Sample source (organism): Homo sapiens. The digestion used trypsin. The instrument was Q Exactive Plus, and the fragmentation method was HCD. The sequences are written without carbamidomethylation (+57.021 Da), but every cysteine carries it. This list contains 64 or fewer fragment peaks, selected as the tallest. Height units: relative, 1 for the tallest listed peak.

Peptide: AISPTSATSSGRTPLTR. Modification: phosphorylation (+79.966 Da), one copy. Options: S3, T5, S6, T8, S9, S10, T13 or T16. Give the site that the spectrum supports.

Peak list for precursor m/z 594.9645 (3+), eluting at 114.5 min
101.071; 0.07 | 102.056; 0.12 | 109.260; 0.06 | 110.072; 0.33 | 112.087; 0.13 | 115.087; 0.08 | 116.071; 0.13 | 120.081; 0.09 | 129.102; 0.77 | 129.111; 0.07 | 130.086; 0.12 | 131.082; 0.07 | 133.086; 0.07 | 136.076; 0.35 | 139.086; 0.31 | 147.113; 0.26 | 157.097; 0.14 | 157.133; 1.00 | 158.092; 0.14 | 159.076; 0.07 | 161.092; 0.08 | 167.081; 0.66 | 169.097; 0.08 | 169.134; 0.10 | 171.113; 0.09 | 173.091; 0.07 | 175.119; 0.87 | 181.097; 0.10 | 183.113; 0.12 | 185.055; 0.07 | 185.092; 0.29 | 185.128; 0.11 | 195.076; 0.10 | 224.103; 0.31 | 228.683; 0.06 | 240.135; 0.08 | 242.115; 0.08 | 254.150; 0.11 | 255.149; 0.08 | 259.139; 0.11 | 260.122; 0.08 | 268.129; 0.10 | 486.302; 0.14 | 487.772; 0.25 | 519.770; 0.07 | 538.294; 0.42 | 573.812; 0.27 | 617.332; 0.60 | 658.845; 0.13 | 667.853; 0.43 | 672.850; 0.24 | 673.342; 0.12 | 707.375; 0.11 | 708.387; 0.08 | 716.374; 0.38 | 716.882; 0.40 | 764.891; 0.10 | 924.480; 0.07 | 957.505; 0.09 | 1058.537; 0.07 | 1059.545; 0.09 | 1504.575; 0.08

AIS(+79.97)PTSATSSGRTPLTR, modified at S3. y13(2+) at 667.853 and y14(2+) at 716.374: consistent with S3, not with T5. The ions y12(2+) at 617.332, y13(2+) at 667.853 and y14(2+) at 716.374 fit S3 and not S6. Take y10(2+) at 538.294, y12(2+) at 617.332 and y13(2+) at 667.853: this evidence fits S3 and not T8.

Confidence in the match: secure
Assigned peaks: 112.087 is Imm-R-NH3, 131.082 is int(SA-CO), 157.133 is a2, 158.092 is y1-NH3, 159.076 is int(SA), 173.091 is int(AT), 175.119 is y1, 185.128 is b2, 242.115 is int(TSA-H2O), 254.150 is b3-H3PO4, 259.139 is y2-NH3, 260.122 is int(TSA), 486.302 is y4, 487.772 is y9(2+), 538.294 is y10(2+), 573.812 is y11(2+), 617.332 is y12(2+), 658.845 is y13-H2O(2+), 667.853 is y13(2+), 707.375 is y14-H2O(2+), 716.374 is y14(2+), 716.882 is y14(2+)+i, 957.505 is y9-NH3